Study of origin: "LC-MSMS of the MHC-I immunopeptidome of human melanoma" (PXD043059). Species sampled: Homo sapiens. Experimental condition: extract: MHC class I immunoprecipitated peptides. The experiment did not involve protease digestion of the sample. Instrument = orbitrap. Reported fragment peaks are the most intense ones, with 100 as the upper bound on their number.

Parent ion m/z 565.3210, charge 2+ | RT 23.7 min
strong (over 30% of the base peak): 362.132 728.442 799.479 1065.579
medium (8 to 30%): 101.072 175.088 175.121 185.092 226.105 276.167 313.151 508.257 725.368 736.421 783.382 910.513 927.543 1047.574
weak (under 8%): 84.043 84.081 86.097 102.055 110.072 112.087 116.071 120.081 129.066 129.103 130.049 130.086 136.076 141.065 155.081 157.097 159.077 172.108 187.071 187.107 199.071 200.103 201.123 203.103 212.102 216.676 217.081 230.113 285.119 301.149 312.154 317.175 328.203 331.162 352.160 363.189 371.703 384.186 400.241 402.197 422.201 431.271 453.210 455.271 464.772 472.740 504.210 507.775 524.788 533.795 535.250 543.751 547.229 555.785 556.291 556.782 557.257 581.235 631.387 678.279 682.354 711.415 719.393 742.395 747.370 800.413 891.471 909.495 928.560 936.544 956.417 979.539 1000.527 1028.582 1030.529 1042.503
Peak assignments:
* 175.121 = y1+ +R
* 431.271 = y3+ +QK
* 631.387 = y5+ +SL
* 728.442 = y6+ +P
* 799.479 = y7+ +A
* 400.241 = y7++
* 927.543 = y8+ +Q
* 1028.582 = y9+ +T
* 203.103 = b2+ +TT
* 331.162 = b3+ +Q
* 402.197 = b4+ +A
* 711.415 = y6-NH3+
* 910.513 = y8-NH3+
* 455.271 = y8-H2O++
* 185.092 = b2-H2O+
* 313.151 = b3-H2O+
* 384.186 = b4-H2O+
* 682.354 = b7-NH3+
* 301.149 = int(TQA)
* 84.081 = imm(K-NH3)
* 86.097 = imm(L/I)
* 101.072 = imm(Q)
* 112.087 = imm(R-NH3)
Best candidate: TTQAPSLQKR
Confidence: 99%
Modifications: none
Calculated mass: 1128.6251 Da
Precursor error: +2.1 ppm
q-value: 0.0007
From protein: Sorting nexin-13 (SNX13, Q9Y5W8)
Location: 959-968
Protein's organism: Homo sapiens